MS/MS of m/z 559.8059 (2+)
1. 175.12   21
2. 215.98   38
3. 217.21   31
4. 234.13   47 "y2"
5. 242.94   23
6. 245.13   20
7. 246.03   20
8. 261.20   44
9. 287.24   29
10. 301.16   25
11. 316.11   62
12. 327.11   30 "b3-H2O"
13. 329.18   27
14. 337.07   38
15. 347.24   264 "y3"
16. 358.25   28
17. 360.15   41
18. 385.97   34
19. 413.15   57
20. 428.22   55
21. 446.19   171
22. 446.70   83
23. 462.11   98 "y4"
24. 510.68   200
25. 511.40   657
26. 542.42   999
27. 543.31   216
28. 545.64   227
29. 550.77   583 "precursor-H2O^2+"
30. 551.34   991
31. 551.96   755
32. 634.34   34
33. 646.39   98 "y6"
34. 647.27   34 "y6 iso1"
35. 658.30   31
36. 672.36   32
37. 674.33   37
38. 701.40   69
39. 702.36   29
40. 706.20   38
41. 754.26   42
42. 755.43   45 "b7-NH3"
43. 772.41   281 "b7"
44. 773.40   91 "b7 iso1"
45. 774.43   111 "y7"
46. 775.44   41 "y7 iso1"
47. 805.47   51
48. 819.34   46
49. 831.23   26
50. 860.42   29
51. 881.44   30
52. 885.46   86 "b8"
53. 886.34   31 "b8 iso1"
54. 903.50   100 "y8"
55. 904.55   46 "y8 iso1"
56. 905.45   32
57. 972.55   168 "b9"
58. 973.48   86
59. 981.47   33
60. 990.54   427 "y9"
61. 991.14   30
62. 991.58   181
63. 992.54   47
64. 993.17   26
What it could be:
1. KSEQALDISK (prob. 99%)
Chemical formula: C47H83N13O18
Theoretical neutral mass: 1117.5979 Da
Matched intensity: 31%
Bonds covered: 8 of 9
Source protein: Signal recognition particle subunit SRP72 (SRP72, P38688)
Position in protein: 613-622
Taxon: Saccharomyces cerevisiae
Stretches of unproven order: A5-L6

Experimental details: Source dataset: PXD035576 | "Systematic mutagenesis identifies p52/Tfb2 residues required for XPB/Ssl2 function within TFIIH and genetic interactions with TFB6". The sample was sourced from Saccharomyces cerevisiae. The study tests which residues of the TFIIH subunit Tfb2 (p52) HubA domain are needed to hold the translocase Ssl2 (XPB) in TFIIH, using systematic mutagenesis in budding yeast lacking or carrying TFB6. Sample details: material: Rad3-protein A immunoprecipitate (TFIIH) from whole-cell extract; medium: CSM minus leucine; extract: IgG pull-down, TEV elution, trypsin digest. Digestion was done with trypsin. These spectra were measured on Orbitrap Eclipse. Fragment masses are of low resolution, good to about 0.5 m/z.